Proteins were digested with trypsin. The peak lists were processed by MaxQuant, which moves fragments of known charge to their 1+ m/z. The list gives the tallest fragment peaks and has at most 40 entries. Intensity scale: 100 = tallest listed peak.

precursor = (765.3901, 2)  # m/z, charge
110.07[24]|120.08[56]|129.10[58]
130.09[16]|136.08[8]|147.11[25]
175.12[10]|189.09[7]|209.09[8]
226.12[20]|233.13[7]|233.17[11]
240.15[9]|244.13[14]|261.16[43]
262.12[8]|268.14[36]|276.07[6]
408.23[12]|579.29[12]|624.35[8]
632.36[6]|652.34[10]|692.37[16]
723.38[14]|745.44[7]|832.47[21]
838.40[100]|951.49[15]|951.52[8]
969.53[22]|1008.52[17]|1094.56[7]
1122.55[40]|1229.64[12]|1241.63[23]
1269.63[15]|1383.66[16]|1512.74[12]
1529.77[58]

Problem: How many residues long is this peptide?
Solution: Residue count: 14.

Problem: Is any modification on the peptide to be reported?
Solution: Yes. Modification list: cyclisation to pyroglutamate on the N-terminus.

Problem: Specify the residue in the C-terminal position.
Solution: That is lysine (K).

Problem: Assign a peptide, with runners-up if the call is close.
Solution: [-17.0265]-QRPTSVADIGNFNK (99%)

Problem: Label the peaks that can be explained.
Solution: {"imm. F": 120.08, "y1-H2O": 129.10, "y1-NH3": 130.09, "y1": 147.11, "int. TS": 189.09, "a2": 240.15, "y2-NH3": 244.13, "y2": 261.16, "int. NF": 262.12, "b2": 268.14, "y3": 408.23, "y5": 579.29, "a6": 624.35, "b6": 652.34, "y6": 692.37, "b7": 723.38, "b8": 838.40, "b9": 951.49, "b10": 1008.52, "a11": 1094.56, "b11": 1122.55, "a12": 1241.63, "b12": 1269.63, "b13": 1383.66, "p": 1529.77}

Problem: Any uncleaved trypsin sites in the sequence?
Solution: There are none.

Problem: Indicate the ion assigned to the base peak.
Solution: The identity of the m/z 838.40 peak is b8: the first 8 residues (QRPTSVAD), charge 1+.

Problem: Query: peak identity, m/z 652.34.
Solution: That's b6 at m/z 652.34, in other words the first 6 residues (QRPTSV), charge 1+.

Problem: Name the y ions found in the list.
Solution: y1, y2, y3, y5 and y6.